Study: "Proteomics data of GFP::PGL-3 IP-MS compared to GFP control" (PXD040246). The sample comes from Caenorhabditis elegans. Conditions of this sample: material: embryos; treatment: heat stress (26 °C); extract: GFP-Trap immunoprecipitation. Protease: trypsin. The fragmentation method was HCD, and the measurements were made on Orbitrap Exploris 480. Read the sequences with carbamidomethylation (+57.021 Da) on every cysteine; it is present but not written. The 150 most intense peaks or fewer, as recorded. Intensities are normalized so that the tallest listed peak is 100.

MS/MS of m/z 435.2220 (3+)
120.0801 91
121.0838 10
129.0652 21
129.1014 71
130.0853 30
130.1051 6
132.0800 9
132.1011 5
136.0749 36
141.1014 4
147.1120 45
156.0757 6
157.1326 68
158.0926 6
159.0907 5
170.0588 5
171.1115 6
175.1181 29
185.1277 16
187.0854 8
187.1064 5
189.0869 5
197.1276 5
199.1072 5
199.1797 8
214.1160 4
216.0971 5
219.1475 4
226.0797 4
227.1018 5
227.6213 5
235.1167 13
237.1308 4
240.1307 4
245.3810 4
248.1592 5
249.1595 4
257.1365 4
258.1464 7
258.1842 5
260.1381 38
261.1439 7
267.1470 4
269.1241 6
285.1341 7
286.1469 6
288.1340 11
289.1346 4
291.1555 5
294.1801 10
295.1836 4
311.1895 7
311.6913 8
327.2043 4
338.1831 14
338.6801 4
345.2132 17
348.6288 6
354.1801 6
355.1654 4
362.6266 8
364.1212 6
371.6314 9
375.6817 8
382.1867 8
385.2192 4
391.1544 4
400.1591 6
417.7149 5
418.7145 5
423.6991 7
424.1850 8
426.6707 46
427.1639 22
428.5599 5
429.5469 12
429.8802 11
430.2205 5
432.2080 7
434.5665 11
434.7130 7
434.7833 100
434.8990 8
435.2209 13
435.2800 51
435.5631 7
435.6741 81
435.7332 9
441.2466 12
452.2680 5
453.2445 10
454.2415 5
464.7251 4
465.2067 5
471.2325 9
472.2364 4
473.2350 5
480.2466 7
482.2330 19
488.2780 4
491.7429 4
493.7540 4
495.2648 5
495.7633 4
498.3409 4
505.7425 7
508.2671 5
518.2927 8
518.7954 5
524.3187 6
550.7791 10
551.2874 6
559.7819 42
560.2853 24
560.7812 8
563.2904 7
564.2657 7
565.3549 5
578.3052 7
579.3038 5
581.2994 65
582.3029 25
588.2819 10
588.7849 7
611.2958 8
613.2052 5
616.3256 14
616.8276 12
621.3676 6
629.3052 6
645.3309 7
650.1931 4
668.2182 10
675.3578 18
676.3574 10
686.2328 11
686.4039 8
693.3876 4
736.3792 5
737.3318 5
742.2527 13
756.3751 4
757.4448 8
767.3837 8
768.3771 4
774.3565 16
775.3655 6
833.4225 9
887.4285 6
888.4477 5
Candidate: KSEHFPHFFK [90%]
Chemical formula: C64H86N16O14 | Share of listed intensity explained: 26% | Cleavages seen: 8 of 9 | Organism: Caenorhabditis elegans | Neutral mass: 1302.644 Da
Identified fragments: 120.0801 (imm(F)), 121.0838 (imm(F) iso1), 129.1014 (y1-H2O), 130.0853 (y1-NH3), 130.1051 (y1-H2O iso1), 147.1120 (y1), 199.1072 (b2-NH3), 294.1801 (y2), 295.1836 (y2 iso1), 338.1831 (y5²⁺), 355.1654 (b6-NH3²⁺), 382.1867 (internal HFP), 423.6991 (b7-NH3²⁺), 429.5469 (precursor-NH3³⁺), 429.8802 (precursor-NH3³⁺ iso1), 432.2080 (b7²⁺), 435.2209 (precursor³⁺), 441.2466 (y3), 454.2415 (a4), 465.2067 (b4-NH3), 480.2466 (y7²⁺), 482.2330 (b4), 505.7425 (b8²⁺), 578.3052 (y4), 579.3038 (y4 iso1), 588.2819 (y9²⁺), 588.7849 (y9²⁺ iso1), 611.2958 (b5-H2O), 629.3052 (b5), 675.3578 (y5), 676.3574 (y5 iso1)